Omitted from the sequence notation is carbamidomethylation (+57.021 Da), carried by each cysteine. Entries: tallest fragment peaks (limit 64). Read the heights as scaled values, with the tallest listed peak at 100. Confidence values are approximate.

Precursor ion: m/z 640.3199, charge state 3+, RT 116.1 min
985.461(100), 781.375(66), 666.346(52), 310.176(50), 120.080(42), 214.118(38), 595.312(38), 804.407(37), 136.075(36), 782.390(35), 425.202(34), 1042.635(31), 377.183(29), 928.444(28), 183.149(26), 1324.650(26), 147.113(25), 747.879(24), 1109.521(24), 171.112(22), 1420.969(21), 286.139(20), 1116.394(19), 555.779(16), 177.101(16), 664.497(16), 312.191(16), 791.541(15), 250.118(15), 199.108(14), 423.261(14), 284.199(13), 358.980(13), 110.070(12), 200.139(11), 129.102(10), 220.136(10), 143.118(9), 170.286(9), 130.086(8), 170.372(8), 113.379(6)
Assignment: VNYLTETLGFDAGIDYK (high)
Mods: none | Elemental formula: C88H131N19O29 | Calculated mass: 1917.9360 Da | Mass error: +1.0 ppm | Bond coverage: 10 of 16 | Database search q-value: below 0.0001 | Stretches of unproven order: V1-N2, L4-L8, G13-I14
Labelled peaks: 147.113 y_1 | 310.176 y_2 | 425.202 y_3 | 595.312 y_5 | 666.346 y_6 | 781.375 y_7 | 928.444 y_8 | 985.461 y_9 | 214.118 b_2 | 377.183 b_3 | 1324.650 b_12 | 129.102 y_1-H2O | 130.086 y_1-NH3 | 143.118 internal LG-CO | 171.112 internal LG | 286.139 internal GID | 120.080 imm(F) | 136.075 imm(Y)

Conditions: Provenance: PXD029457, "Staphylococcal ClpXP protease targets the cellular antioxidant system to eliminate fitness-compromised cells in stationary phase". This sample is of Staphylococcus aureus origin. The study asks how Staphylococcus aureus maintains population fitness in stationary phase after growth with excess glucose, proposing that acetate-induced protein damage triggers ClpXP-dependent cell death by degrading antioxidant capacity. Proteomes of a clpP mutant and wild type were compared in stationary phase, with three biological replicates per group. Digestion protease: trypsin. The mass spectrometer was Orbitrap Fusion Lumos.